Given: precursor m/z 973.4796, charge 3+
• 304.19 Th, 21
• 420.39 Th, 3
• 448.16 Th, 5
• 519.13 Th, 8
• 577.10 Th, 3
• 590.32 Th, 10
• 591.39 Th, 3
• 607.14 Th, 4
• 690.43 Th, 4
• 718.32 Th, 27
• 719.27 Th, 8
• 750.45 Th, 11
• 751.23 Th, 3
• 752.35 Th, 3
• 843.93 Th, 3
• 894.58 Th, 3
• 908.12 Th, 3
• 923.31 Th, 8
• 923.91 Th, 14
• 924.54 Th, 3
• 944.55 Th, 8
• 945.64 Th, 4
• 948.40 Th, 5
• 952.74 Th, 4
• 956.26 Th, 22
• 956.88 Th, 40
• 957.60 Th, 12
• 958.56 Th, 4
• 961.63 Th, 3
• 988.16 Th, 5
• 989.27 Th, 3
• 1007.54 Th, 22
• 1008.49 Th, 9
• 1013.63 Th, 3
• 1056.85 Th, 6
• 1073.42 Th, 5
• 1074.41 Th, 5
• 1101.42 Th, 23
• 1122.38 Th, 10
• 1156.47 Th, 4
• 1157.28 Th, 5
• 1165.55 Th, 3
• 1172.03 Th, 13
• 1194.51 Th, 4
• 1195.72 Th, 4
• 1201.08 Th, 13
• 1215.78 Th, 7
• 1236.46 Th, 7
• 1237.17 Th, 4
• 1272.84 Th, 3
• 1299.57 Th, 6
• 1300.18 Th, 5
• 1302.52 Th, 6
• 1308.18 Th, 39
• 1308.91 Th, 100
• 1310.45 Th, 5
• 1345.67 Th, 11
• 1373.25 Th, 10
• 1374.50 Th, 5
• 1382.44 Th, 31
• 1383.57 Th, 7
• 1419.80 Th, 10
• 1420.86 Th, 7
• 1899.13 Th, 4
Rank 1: (tmt)-SMAAQPEEAAQRPLSDLSMVSADER (0.99)
Mods: a TMT 6/10/11-plex tag on the N-terminus
Molecular formula: C117[13C]4H201N34[15N]O44S2
Matched intensity: 51%
Bonds covered: 12 of 24
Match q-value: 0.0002
Source protein: Linear gramicidin synthase subunit C (PAPYR_2616, A0ABQ8UQN4)
Protein positions: 5712-5736
Neutral mass: 2917.417 Da
Ions assigned:
mz,ion
304.19,y2+ +ER
577.10,y5+ +SAD
894.58,y8+ +SMV
1007.54,y9+ +L
1419.80,y13+
923.91,y17++
988.16,y18++ +E
1101.42,y20++ +PE
1236.46,y23++ +AAQ
448.16,b2+ +(tmt)-SM
519.13,b3+ +A
590.32,b4+ +A
718.32,b5+ +Q
944.55,b7+ +PE
1073.42,b8+ +E
750.45,b12++
956.88,b16++
1056.85,b18++ +LS
1172.03,b20++ +MV
1308.18,b23++ +SAD
420.39,a2+
690.43,a5+
1122.38,y10+ or b19++
591.39,b4+ 13C
719.27,b5+ 13C
945.64,b7+ 13C
1008.49,y9+ 13C
1420.86,y13+ 13C

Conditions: Biological source: Paratrimastix pyriformis. Recorded for this sample: material: cells; tmt channels: differential centrifugation subcellular fractions (LOPIT). Digestion was done with trypsin. Precursors were fragmented using CID; instrument: Orbitrap Fusion. Low-resolution MS/MS; allow 0.5 m/z on fragment masses.